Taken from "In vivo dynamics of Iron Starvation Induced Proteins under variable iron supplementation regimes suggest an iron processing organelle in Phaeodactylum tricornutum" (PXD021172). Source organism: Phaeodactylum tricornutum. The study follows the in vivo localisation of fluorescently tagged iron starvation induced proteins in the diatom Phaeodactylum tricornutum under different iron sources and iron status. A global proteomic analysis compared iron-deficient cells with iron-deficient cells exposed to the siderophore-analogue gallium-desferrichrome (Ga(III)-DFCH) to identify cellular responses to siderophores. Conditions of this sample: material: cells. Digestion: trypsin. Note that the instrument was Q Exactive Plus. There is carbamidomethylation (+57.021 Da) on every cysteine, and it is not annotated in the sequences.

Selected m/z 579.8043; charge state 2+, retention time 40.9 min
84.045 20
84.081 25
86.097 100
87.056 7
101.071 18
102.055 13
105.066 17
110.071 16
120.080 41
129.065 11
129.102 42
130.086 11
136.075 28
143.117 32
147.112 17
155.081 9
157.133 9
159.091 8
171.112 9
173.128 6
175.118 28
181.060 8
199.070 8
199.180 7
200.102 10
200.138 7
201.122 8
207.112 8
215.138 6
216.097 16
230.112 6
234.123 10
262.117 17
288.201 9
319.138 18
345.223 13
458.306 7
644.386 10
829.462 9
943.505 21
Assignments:
  175.12 y1
  288.20 y2
  345.22 y3
  458.31 y4
  644.39 y5
  829.46 y7
  943.51 y8
  216.10 b2
  199.07 b2-NH3
  84.05 immonium Q-NH3
  86.10 immonium L/I
  87.06 immonium N
  101.07 immonium Q
  159.09 immonium W
Proposed sequence: SQNGQWLGLR
Conf.: 0.99
Not ruled out: none found
Monoisotopic mass: 1157.5942 Da | Error: -0.1 ppm | Cleavages seen: 7 of 9 | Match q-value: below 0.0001 | Protein: Uncharacterized protein (PTTT1_LOCUS26288, A0A8J9T4Q4) | Position in protein: 257-266 | Observed mass: 1157.594 Da